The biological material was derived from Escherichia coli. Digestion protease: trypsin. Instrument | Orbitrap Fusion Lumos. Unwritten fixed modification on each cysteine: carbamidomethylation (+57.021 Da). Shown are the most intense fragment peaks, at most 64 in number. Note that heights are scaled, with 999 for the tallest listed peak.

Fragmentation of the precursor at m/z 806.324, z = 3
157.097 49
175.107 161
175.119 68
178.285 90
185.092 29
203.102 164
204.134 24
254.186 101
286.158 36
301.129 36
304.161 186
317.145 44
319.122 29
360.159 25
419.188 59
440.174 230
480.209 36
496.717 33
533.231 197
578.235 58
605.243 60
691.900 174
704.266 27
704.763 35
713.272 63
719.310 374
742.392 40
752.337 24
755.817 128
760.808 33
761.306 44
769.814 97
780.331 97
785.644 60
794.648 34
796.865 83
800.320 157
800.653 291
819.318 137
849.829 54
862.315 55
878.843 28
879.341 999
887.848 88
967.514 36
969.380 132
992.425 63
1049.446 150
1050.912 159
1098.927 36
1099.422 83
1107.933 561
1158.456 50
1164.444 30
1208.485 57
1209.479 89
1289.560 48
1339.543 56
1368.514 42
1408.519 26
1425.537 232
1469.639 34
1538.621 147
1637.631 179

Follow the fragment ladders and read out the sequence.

The precursor sits at m/z 806.324 with charge 3+, so the neutral mass is 2415.950 Da.

y series, C-terminal end first, starting from the mass of water plus a proton (19.018):
y1 175.119: +156.101 = R
y2 304.161: +129.042 = E
y3 419.188: +115.027 = D
y4 533.231: +114.043 = N
y5 719.310: +186.079 = W
y6 879.341: +160.031 = C(+57.02)
y7 992.425: +113.084 = L/I
y8 1049.446: +57.021 = G
y9 1209.479: +160.033 = C(+57.02)
y? 1637.631: +428.152 = an unassigned stretch
From the final y ion to the full peptide (MH+): 779.33 = an unassigned stretch

Reading from the N-terminal end, the b series starts at a proton (1.007):
b2 203.102: +202.095 = a gap that may be A + M, or T + T (this step gives no order)
b3 317.145: +114.043 = N
b4 480.209: +163.064 = Y
b6 780.331: +300.122 = a gap that may be H + Y, or N + W (this step gives no order)
b? 1208.485: +428.154 = an unassigned stretch
b? 1368.514: +160.029 = C(+57.02)
b? 1425.537: +57.023 = G
b? 1538.621: +113.084 = L/I

What the steps support is [gap 202.095]NY[gap 300.122][gap 428.154]CGLCWNDER; they leave the rest open. Read L as L or I.

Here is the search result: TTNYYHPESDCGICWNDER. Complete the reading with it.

TT accounts for the 202.095 gap (calc. 202.095).
YH accounts for the 300.122 gap (calc. 300.122).
PESD accounts for the 428.154 gap (calc. 428.154).
Calculated mass 2415.948 Da; observed 2415.950 Da.

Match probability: 99%
Labelled peaks: 175.11 a2, 175.12 y1, 185.09 b2-H2O, 203.10 b2, 301.13 internal YH, 304.16 y2, 317.15 b3, 360.16 y5^2, 419.19 y3, 440.17 y6^2, 480.21 b4, 496.72 y7^2, 533.23 y4, 578.24 internal NYYH, 605.24 y9^2, 704.27 b12-H2O^2, 704.76 b12-NH3^2, 713.27 b12^2, 719.31 y5, 752.34 a6, 760.81 b13-H2O^2, 761.31 b13-NH3^2, 769.81 b13^2, 780.33 b6, 800.32 p-H2O^3, 800.65 p-NH3^3, 819.32 y13^2, 849.83 b14^2, 862.32 y6-NH3, 878.84 y14-H2O^2, 879.34 y6, 887.85 y14^2, 969.38 y15^2, 992.43 y7, 1049.45 y8, 1050.91 y16^2, 1098.93 y17-H2O^2, 1099.42 y17-NH3^2, 1107.93 y17^2, 1158.46 y18^2, 1208.49 b10, 1209.48 y9, 1368.51 b11, 1408.52 b12-NH3, 1425.54 b12, 1538.62 b13, 1637.63 y13